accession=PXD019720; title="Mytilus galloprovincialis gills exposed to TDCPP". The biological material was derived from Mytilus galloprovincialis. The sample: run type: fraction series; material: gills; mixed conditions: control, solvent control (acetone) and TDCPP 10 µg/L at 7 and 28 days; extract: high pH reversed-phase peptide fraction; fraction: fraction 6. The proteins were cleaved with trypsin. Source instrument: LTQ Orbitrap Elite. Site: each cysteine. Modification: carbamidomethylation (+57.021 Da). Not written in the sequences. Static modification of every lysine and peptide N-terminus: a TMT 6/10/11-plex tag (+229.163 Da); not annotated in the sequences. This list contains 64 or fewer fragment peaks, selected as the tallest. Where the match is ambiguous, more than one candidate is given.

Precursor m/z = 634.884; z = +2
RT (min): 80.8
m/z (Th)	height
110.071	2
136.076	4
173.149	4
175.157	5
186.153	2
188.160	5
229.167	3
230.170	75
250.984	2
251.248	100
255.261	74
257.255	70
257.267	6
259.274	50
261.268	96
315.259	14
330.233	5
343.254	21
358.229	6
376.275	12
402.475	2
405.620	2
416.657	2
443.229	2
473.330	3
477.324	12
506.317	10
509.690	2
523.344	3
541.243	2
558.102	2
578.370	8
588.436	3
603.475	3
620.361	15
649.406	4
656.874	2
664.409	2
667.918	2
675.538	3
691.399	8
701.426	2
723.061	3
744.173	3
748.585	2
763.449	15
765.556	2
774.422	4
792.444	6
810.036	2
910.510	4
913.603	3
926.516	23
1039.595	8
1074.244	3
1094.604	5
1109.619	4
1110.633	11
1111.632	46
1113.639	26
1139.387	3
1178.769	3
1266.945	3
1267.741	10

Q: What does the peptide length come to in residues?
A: Length: 7 residues.

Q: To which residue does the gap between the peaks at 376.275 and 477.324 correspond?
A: It works out to 101.049, which fits threonine (T) (residue mass 101.048).

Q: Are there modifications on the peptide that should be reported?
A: Modifications to report: none.

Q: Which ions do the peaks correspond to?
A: 376.275 [y1], 477.324 [y2], 578.370 [y3], 649.406 [y4], 763.449 [y5], 926.516 [y6], 343.254 [b1], 506.317 [b2], 620.361 [b3], 691.399 [b4], 792.444 [b5], 315.259 [a1], 136.076 [imm Y], 230.170 [cleaved tag]

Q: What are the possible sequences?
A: LYNATTK 0.99